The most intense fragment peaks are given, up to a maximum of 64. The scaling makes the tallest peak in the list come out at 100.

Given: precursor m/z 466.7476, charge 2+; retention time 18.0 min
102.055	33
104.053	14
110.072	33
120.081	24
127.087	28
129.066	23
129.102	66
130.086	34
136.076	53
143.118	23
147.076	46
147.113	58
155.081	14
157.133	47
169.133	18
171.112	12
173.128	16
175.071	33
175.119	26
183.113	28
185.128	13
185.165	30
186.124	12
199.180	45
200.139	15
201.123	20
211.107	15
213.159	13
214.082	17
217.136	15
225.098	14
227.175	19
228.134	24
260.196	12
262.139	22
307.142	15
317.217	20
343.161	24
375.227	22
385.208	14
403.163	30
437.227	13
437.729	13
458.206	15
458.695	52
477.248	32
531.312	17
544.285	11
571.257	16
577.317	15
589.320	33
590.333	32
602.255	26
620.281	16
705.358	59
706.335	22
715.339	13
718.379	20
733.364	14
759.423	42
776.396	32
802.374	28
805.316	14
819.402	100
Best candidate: INDLC[Carbamidomethyl]GIK
Conf.: 99%
Formula: C39H69N11O13S
Calculated mass: 931.4797 Da
Mass error: +1.0 ppm
Matched intensity: 31%
Bonds covered: 7 of 7
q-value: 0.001
Precursor neutral mass: 931.481 Da
Stretches of unproven order: none
Ion assignments:
819.402 → y7
129.102 → y1-H2O
705.358 → y6
147.113 → y1
130.086 → y1-NH3
590.333 → y5
477.248 → y4
802.374 → y7-NH3
343.161 → b3
228.134 → b2
317.217 → y3
211.107 → b2-NH3
200.139 → a2
260.196 → y2

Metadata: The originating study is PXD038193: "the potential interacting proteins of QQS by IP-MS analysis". Organism of origin: Arabidopsis thaliana. Conditions of this sample: material: anthers; time: flower stage 12-15; genotype: QQS overexpression (35S:QQS-Flag); extract: anti-FLAG immunoprecipitation. Digestion: trypsin. The fragmentation method was HCD, and the measurements were made on LTQ.